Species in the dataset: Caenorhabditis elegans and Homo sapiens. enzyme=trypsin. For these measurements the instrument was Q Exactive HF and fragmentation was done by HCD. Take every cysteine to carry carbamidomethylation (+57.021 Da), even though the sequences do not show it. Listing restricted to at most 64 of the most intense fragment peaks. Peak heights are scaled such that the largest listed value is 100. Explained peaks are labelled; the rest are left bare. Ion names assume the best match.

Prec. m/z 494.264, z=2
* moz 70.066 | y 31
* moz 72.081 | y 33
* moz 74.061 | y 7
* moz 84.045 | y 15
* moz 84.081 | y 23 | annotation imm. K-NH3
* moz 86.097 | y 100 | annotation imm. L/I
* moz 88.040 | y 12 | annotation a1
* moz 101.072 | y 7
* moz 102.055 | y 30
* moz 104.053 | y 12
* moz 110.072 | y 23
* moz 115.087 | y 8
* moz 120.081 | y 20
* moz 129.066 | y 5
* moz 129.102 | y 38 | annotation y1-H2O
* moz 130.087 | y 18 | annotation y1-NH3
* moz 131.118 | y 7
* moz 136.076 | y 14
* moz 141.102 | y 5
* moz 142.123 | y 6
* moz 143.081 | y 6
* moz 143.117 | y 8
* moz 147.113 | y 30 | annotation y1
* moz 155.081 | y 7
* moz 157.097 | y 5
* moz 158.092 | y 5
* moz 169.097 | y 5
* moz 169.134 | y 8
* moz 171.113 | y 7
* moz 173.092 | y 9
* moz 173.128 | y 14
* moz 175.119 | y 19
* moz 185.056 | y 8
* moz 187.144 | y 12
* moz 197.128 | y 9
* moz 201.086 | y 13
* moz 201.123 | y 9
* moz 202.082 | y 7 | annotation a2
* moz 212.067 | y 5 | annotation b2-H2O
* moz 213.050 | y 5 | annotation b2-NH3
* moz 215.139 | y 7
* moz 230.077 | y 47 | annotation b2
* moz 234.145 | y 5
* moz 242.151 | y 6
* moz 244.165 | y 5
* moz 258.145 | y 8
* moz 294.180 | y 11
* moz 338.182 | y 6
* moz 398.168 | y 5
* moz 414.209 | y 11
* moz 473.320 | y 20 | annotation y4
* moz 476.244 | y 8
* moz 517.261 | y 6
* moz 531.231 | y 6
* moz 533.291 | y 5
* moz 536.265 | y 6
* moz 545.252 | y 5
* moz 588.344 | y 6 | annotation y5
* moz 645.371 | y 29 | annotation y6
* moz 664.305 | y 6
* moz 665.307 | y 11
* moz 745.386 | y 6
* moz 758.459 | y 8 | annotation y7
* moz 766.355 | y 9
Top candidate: DNIGDLRGK (99%)
Modified residues: none; Intensity explained: 41%; Backbone bonds with an ion: 5 of 8; Organism: Caenorhabditis elegans; Residues the ladder does not order: D1-N2, L6-G8